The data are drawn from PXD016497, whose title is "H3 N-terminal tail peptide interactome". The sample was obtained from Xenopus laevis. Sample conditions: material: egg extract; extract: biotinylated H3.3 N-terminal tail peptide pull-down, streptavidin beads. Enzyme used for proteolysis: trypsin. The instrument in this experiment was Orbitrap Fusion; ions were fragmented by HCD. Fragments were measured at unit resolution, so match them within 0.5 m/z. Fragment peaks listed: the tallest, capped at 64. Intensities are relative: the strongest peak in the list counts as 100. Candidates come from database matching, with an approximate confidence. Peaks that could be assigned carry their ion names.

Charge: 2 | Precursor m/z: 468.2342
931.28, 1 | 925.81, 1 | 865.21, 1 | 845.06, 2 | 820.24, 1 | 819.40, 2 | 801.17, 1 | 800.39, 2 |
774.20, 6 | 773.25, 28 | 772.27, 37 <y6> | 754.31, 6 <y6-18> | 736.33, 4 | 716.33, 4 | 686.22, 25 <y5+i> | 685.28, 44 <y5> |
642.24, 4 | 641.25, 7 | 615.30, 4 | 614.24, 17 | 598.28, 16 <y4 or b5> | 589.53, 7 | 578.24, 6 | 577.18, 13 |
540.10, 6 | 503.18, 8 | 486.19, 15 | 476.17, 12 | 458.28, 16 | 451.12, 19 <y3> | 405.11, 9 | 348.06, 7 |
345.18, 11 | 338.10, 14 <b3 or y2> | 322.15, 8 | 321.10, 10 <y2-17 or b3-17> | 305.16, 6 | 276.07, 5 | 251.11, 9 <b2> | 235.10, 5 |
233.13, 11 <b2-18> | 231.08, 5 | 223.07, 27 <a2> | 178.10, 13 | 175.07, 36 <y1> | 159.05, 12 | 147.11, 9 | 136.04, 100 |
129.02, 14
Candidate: YSSFIYR
Confidence: 99%
Mods: none
Elemental formula: C45H62N10O12
Calculated mass: 934.4549 Da
Matched intensity: 41%
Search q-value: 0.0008
Stretches of unproven order: S3-F4, I5-Y6